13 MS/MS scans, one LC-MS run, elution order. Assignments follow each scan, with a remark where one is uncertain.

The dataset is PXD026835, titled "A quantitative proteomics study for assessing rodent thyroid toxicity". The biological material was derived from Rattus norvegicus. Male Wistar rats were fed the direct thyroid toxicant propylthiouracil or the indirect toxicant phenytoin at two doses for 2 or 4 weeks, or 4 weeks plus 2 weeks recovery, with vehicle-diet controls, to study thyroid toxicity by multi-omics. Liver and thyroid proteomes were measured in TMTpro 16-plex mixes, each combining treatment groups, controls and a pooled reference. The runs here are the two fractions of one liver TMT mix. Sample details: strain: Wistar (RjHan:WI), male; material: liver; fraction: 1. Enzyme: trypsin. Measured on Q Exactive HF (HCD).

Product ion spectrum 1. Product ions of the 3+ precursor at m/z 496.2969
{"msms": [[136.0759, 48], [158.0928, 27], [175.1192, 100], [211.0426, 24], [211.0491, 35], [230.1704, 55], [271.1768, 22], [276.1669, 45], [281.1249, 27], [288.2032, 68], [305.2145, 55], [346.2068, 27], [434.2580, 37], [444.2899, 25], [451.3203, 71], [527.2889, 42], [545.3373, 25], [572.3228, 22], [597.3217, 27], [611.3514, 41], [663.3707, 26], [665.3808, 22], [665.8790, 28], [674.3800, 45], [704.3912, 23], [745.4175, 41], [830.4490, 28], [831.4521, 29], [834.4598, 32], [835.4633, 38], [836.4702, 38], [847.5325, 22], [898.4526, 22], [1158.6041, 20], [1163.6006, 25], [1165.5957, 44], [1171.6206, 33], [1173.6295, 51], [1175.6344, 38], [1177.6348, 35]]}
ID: (tmtpro)-RTEALC(cam)K(tmtpro) isolated at M+1 (0.95)
Formula: C51[13C]14H114N14[15N]4O18S; Calculated monoisotopic mass: 1484.8630 Da
Peak assignments:
ion	m/z
tag ion	305.2145
b3++	346.2068
y1	451.3203
b2-NH3	545.3373
y2	611.3514
b3-NH3	674.3800
b4-NH3	745.4175

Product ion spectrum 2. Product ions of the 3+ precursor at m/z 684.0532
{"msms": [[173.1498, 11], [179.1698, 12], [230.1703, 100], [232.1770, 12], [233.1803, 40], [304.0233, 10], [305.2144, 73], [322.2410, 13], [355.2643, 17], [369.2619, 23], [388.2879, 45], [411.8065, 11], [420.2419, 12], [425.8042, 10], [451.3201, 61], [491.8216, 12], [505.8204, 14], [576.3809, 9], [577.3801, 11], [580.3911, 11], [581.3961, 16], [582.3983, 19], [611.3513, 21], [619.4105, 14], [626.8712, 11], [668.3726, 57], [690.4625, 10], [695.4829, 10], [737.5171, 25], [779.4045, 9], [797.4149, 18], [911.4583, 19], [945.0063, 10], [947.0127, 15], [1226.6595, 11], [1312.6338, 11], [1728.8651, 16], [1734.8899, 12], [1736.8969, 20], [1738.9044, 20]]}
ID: (tmtpro)-K(tmtpro)LC(cam)QNEGC(cam)K(tmtpro) isolated at M+1 (0.99)
Formula: C68[13C]21H152N18[15N]6O25S2; Calculated monoisotopic mass: 2048.1329 Da
Peak assignments:
ion	m/z
tag ion	305.2144
b1++	369.2619
b2++	425.8042
y1	451.3201
b3++	505.8204
y2	611.3513
b5++	626.8712
y3	668.3726
b1	737.5171
y4-H2O	779.4045
y4	797.4149
y5	911.4583
y8	1312.6338

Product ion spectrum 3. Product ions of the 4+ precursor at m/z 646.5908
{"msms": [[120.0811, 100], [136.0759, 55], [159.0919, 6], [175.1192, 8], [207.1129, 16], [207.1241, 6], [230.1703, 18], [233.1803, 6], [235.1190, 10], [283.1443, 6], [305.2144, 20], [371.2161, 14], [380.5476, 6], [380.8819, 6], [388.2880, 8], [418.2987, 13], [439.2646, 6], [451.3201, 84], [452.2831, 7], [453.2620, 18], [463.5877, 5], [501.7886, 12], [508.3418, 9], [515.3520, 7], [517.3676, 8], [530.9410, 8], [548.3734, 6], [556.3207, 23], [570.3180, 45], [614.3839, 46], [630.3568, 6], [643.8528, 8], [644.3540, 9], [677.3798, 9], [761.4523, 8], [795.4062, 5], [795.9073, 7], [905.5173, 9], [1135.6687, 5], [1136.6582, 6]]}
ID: (tmtpro)-FRPAEPHFTSDGSSFYK(tmtpro) isolated at M+2 (0.99)
Formula: C107[13C]14H175N25[15N]4O33; Calculated monoisotopic mass: 2580.3258 Da
Peak assignments:
ion	m/z
immonium F	120.0811
immonium Y	136.0759
internal PH-CO	207.1241
internal PH	235.1190
tag ion	305.2144
b7+++	380.5476
b7+++ 13C	380.8819
y1	451.3201
b1	452.2831
b5++	453.2620
b6++	501.7886
b7++	570.3180
y2	614.3839
b8++	643.8528
b8++ 13C	644.3540
y3	761.4523
b11++	795.4062
b11++ 13C	795.9073
b5	905.5173

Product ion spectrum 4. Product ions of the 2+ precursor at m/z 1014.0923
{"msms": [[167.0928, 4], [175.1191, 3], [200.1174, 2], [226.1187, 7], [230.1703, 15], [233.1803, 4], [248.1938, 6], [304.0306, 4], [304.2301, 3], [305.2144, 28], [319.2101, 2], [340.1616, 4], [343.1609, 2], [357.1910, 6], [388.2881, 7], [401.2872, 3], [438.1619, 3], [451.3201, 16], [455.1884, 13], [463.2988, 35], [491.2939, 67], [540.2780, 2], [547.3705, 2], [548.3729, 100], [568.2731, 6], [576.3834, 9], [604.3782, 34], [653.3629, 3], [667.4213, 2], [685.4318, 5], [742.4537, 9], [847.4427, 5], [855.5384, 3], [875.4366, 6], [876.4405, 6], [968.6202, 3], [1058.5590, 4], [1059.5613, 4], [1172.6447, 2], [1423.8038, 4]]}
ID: (tmtpro)-WIPQNDLLGHPK(tmtpro) isolated at M+1 (0.30); (tmtpro)-WLPQNDLLGHPK(tmtpro) isolated at M+1 (0.30); (tmtpro)-WLPQNDILGHPK(tmtpro) isolated at M+1 (0.30)
Peak assignments under the best match:
ion	m/z
internal PQ	226.1187
tag ion	305.2144
internal PQN	340.1616
internal NDL	343.1609
y1	451.3201
internal PQND	455.1884
a1	463.2988
b1	491.2939
y2	548.3729
internal PQNDL	568.2731
a2	576.3834
b2	604.3782
y3-H2O	667.4213
y3	685.4318
y4	742.4537
y5	855.5384
y6	968.6202
b6	1058.5590
b6 13C	1059.5613

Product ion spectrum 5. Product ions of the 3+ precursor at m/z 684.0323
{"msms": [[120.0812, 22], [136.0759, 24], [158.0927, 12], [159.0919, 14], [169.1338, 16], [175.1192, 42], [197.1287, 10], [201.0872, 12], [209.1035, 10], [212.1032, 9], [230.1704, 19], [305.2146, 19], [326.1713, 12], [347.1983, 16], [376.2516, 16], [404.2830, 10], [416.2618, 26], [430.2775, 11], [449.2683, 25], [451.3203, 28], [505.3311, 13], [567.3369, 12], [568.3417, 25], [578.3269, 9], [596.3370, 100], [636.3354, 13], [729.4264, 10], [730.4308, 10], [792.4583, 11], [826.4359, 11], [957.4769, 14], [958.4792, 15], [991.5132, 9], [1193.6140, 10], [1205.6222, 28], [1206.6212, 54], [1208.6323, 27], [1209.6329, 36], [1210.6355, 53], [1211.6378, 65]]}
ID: (tmtpro)-GSFPVEAVMMQHAIAR isolated at M+2 (0.99)
Formula: C84[13C]7H147N23[15N]2O24S2; Calculated monoisotopic mass: 2047.0668 Da
Peak assignments:
ion	m/z
immonium F	120.0812
y1-NH3	158.0927
y1	175.1192
tag ion	305.2146
internal PVE	326.1713
y4	430.2775
b2	449.2683
y5	567.3369
a3	568.3417
b3-H2O	578.3269
b3	596.3370
b5	792.4583
y7	826.4359
y8	957.4769
y8 13C	958.4792

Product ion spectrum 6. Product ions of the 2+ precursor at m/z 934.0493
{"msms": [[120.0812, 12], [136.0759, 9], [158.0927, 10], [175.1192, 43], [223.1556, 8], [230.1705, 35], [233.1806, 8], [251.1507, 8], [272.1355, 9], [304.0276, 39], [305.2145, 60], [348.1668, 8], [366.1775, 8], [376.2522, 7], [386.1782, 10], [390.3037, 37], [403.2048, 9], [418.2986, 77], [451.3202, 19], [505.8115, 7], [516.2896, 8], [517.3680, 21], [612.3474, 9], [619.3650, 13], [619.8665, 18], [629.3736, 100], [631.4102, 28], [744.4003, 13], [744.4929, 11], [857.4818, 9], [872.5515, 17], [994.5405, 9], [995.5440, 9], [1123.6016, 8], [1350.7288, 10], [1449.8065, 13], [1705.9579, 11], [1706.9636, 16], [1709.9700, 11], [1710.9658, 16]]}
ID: (tmtpro)-LVNLQHLDLLNNR isolated at M+1 (0.99)
Formula: C76[13C]7H141N23[15N]2O23; Calculated monoisotopic mass: 1865.0808 Da
Peak assignments:
ion	m/z
y1-NH3	158.0927
y1	175.1192
internal HL-CO	223.1556
internal HL	251.1507
y2-NH3	272.1355
tag ion	305.2145
internal HLD	366.1775
y3-NH3	386.1782
a1	390.3037
y3	403.2048
b1	418.2986
y4	516.2896
b2	517.3680
y5-NH3	612.3474
b8++	619.3650
b8++ 13C	619.8665
y5	629.3736
b3	631.4102
y6	744.4003
b4	744.4929
y7	857.4818
b5	872.5515
y8	994.5405
y8 13C	995.5440

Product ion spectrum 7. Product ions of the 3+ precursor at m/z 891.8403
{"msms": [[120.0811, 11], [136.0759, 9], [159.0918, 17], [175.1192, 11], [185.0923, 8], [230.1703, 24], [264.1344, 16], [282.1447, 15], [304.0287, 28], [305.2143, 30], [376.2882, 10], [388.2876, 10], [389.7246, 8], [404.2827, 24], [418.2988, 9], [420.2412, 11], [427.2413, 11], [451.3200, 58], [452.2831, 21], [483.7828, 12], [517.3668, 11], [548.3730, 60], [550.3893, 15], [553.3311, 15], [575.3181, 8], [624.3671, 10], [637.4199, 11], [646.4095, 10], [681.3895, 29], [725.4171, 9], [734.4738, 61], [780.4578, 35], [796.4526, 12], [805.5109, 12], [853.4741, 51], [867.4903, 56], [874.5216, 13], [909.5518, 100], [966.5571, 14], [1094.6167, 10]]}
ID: (tmtpro)-FTQVSPTTLTAQWTAPSVK(tmtpro) isolated at M+2 (0.99)
Formula: C110[13C]14H197N25[15N]4O35; Calculated monoisotopic mass: 2670.4878 Da
Peak assignments:
ion	m/z
immonium F	120.0811
immonium W	159.0918
tag ion	305.2143
y1	451.3200
b1	452.2831
y2	550.3893
b2	553.3311
y3	637.4199
b3	681.3895
y4	734.4738
b4	780.4578
y5	805.5109
b5	867.4903

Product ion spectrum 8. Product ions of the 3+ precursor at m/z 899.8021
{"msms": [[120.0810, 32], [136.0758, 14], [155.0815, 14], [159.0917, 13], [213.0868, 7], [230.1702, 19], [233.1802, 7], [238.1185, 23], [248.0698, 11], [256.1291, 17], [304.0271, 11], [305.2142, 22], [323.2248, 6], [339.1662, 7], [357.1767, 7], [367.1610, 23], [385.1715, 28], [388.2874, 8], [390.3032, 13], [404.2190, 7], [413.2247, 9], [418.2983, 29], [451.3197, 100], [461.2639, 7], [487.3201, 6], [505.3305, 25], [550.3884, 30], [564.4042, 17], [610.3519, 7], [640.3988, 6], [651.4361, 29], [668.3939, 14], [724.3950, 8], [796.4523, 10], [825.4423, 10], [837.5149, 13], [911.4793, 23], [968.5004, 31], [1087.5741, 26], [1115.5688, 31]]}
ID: (tmtpro)-LSYQDGFPGTEISC(cam)WTVK(tmtpro) isolated at M+1 (0.99)
Formula: C110[13C]14H188N24[15N]4O36S; Calculated monoisotopic mass: 2695.3813 Da
Peak assignments:
ion	m/z
immonium F	120.0810
immonium Y	136.0758
internal PG	155.0815
immonium W	159.0917
internal PGT-H2O	238.1185
internal SC(cam)	248.0698
internal PGT	256.1291
tag ion	305.2142
internal PGTE	385.1715
a1	390.3032
b1	418.2983
y1	451.3197
b2-H2O	487.3201
b2	505.3305
y2	550.3884
a3	640.3988
y3	651.4361
b3	668.3939
b4	796.4523
y4	837.5149
b5	911.4793
b6	968.5004
a7	1087.5741
b7	1115.5688

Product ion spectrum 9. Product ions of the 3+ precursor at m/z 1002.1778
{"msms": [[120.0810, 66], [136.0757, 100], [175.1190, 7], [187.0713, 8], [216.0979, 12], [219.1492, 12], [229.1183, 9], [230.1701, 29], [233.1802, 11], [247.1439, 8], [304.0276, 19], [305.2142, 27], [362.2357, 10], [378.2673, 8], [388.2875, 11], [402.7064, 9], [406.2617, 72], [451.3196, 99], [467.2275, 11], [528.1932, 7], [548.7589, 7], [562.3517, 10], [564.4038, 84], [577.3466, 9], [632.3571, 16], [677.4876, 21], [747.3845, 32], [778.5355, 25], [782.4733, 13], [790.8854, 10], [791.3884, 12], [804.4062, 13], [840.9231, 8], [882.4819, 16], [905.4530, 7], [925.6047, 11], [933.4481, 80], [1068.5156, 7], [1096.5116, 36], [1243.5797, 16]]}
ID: (tmtpro)-TPEDGEYFVEYDGGNTFTILK(tmtpro) isolated at M+1 (0.99)
Formula: C125[13C]14H205N25[15N]4O44; Calculated monoisotopic mass: 3002.5046 Da
Peak assignments:
ion	m/z
immonium F	120.0810
immonium Y	136.0757
internal GE	187.0713
internal NT	216.0979
internal FV-CO	219.1492
internal VE	229.1183
internal FV	247.1439
tag ion	305.2142
a1	378.2673
b1	406.2617
y1	451.3196
internal PEDGE	528.1932
y2	564.4038
b3	632.3571
y3	677.4876
b4	747.3845
y4	778.5355
y18+++	791.3884
b5	804.4062
a6	905.4530
y5	925.6047
b6	933.4481
a7	1068.5156
b7	1096.5116
b8	1243.5797

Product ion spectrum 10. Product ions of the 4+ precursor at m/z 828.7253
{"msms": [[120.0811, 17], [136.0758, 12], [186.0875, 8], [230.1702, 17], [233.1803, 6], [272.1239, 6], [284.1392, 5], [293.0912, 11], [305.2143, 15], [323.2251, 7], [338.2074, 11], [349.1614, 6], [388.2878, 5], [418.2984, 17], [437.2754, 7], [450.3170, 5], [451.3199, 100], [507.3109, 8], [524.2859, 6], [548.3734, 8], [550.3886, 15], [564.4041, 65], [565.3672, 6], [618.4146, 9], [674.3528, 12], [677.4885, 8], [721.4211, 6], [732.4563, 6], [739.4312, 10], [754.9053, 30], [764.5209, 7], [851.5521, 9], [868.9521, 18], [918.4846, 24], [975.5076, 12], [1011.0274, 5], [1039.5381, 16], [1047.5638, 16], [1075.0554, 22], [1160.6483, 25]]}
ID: (tmtpro)-LSLNEEGIPHNPMVNAGAIVVSSLIK(tmtpro) isolated at M+1 (0.99)
Formula: C135[13C]14H250N34[15N]4O43S; Calculated monoisotopic mass: 3309.8616 Da
Peak assignments:
ion	m/z
internal NA	186.0875
tag ion	305.2143
internal PHN	349.1614
b1	418.2984
y1	451.3199
y2	564.4041
b3	618.4146
y3	677.4885
b4	732.4563
b11++	754.9053
y4	764.5209
y5	851.5521
b13++	868.9521
b14++	918.4846
b15++	975.5076
b16++	1011.0274
b17++	1039.5381
b7	1047.5638
b18++	1075.0554
b8	1160.6483

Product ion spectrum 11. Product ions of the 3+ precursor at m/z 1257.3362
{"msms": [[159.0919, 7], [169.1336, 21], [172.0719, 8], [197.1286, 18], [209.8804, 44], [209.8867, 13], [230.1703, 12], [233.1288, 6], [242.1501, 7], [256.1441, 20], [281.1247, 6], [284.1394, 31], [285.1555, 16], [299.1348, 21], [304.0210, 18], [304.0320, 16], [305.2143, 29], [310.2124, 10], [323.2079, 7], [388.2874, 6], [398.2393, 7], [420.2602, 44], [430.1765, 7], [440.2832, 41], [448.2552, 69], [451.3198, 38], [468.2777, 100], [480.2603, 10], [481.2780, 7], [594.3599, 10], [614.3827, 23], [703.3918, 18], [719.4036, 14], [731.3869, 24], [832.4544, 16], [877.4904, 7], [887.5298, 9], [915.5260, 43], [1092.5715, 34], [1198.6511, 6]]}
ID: (tmtpro)-YPPGPVPWPVLGNLLQVDPSNMPYSMYK(tmtpro) isolated at M+2 (0.90)
Formula: C165[13C]14H269N35[15N]4O45S2; Calculated monoisotopic mass: 3766.9752 Da
Peak assignments:
ion	m/z
immonium W	159.0919
internal PSN-H2O	281.1247
internal LGN	285.1555
internal PSN	299.1348
tag ion	305.2143
internal PVL	310.2124
internal LGNL	398.2393
internal PSNM	430.1765
a1	440.2832
internal PPGPV	448.2552
y1	451.3198
b1	468.2777
internal PVPW	480.2603
internal PVLGN	481.2780
internal PVLGNL	594.3599
y2	614.3827
b4	719.4036
y4	832.4544
a6	887.5298
b6	915.5260
y6	1092.5715
b8	1198.6511

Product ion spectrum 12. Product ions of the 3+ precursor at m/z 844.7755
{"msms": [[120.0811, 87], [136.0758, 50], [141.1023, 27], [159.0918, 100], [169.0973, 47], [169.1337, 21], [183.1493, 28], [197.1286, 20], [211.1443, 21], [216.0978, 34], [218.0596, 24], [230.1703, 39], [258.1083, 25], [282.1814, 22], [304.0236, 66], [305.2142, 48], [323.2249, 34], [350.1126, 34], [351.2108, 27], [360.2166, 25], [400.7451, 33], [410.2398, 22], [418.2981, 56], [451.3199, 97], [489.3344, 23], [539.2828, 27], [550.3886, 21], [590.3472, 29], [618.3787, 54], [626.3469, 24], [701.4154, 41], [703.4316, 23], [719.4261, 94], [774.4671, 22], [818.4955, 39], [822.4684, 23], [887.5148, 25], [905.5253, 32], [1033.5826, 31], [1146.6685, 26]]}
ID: (tmtpro)-LAETVSQLWPALQELAQC(cam)GN (0.90)
Formula: C105[13C]7H179N27[15N]2O35S; Calculated monoisotopic mass: 2531.3015 Da
Peak assignments:
ion	m/z
immonium W	159.0918
internal PAL	282.1814
tag ion	305.2142
y3	350.1126
internal PALQ	410.2398
b1	418.2981
b2	489.3344
internal PALQE	539.2828
b3	618.3787
b4-H2O	701.4154
b4	719.4261
b5	818.4955
b6-H2O	887.5148
b6	905.5253
b7	1033.5826
b8	1146.6685

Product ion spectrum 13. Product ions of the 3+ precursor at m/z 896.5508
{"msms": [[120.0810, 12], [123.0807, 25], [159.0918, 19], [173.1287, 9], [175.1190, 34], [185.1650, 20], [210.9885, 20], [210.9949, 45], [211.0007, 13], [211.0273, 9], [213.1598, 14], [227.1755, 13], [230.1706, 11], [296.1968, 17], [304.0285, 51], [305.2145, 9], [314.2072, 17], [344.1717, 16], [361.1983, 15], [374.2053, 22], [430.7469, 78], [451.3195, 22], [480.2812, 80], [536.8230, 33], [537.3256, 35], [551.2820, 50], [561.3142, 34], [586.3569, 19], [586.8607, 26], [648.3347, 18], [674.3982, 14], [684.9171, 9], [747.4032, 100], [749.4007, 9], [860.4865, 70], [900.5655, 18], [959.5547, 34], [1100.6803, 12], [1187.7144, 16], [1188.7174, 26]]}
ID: (tmtpro)-MDPVLVLVLTLSSLLLLSLWR isolated at M+2 (0.99)
Formula: C121[13C]7H218N26[15N]2O31S; Calculated monoisotopic mass: 2684.6239 Da
Peak assignments:
ion	m/z
immonium W	159.0918
y1	175.1190
internal VL-CO	185.1650
internal VL	213.1598
internal LL	227.1755
internal VLT-H2O	296.1968
tag ion	305.2145
internal VLT	314.2072
y2-NH3	344.1717
y2	361.1983
b2	551.2820
y4	561.3142
b3	648.3347
y5	674.3982
b4	747.4032
b5	860.4865
y7	900.5655
b6	959.5547
y9	1100.6803
y10	1187.7144
y10 13C	1188.7174